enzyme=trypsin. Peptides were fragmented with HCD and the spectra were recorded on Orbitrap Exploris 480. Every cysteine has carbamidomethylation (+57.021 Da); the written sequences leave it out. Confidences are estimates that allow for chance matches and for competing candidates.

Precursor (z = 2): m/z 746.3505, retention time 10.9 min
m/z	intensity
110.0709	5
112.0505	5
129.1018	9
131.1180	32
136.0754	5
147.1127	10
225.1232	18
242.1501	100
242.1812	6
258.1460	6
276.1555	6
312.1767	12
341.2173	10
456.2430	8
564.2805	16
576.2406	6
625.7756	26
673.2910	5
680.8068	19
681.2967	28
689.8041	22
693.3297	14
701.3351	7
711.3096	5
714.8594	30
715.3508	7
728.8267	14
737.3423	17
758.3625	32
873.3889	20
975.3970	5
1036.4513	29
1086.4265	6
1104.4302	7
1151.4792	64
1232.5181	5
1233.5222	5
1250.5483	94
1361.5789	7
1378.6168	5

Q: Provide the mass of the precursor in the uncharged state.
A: Multiplying (m/z − 1.00728) by 2 gives a neutral mass of 1490.686 Da.

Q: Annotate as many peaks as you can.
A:
ion	m/z
y1	147.11
y2	276.16
y4	564.28
y5	701.34
y6	758.36
y7	873.39
y8	1036.45
y9	1151.48
y9^2	576.24
y10	1250.55
y10^2	625.78
y11	1378.62
y11^2	689.80
b2	242.15
b3	341.22
b4	456.24
b11^2	673.29
y1-H2O	129.10
y2-H2O	258.15
y10-NH3	1233.52
y11-NH3	1361.58
y11-H2O^2	680.81
y11-NH3^2	681.30
b2-NH3	225.12
parent-H2O^2	737.34
H immonium	110.07
Y immonium	136.08

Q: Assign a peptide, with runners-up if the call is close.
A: IQVDYDGHCKEK (firm, 99%)

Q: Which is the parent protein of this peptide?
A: Follistatin-related protein 1 (Fstl1, Q62356), residues 88 to 99.

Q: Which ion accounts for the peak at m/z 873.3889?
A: m/z 873.3889 is assigned as y7, that is, the last 7 residues (DGHCKEK), charge 1+.